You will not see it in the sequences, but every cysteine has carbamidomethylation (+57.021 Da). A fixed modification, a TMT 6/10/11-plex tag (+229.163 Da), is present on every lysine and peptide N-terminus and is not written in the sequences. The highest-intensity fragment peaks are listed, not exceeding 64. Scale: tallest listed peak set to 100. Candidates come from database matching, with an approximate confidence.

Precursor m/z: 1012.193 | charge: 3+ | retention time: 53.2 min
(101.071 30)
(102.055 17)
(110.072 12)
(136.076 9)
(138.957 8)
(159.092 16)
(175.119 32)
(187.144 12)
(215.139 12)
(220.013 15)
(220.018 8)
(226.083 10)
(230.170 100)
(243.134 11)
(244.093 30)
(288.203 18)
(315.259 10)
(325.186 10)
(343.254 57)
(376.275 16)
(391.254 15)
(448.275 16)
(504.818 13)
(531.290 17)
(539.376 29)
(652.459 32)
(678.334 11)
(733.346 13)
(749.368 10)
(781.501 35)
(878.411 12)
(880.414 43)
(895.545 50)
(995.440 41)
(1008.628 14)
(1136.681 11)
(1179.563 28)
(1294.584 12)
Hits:
1. IPVIENLGATLDQFDAIDFSDNEIR (prob. 0.99)
Elemental formula: C132[13C]4H213N32[15N]O45 | Calculated monoisotopic mass: 3033.5498 Da | Matched intensity: 79% | Bond coverage: 15 of 24 | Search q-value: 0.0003 | Protein match: U2 small nuclear ribonucleoprotein A' (SNRPA1, P09661) | Protein's organism: Homo sapiens | Precursor neutral mass: 3033.557 Da | Order not shown by the fragments: P2-V3, G8-A9, T10-F14, A16-I17, S20-D21, N22-E23
What each peak is: 101.07 (imm Q), 102.06 (imm E), 175.12 (y1), 187.14 (internal TL-CO), 215.14 (internal TL), 226.08 (internal EN-H2O), 230.17 (intact tag), 243.13 (internal IE), 244.09 (internal EN), 288.20 (y2), 315.26 (a1), 343.25 (b1), 531.29 (y4), 539.38 (b3), 652.46 (b4), 733.35 (y6), 781.50 (b5), 880.41 (y7), 895.55 (b6), 995.44 (y8), 1008.63 (b7), 1136.68 (b9), 1179.56 (y10), 1294.58 (y11)

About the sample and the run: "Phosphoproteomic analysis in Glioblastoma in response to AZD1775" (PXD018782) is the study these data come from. Origin (species): Homo sapiens. The proteins had been digested by trypsin. Fragment ions were generated by HCD.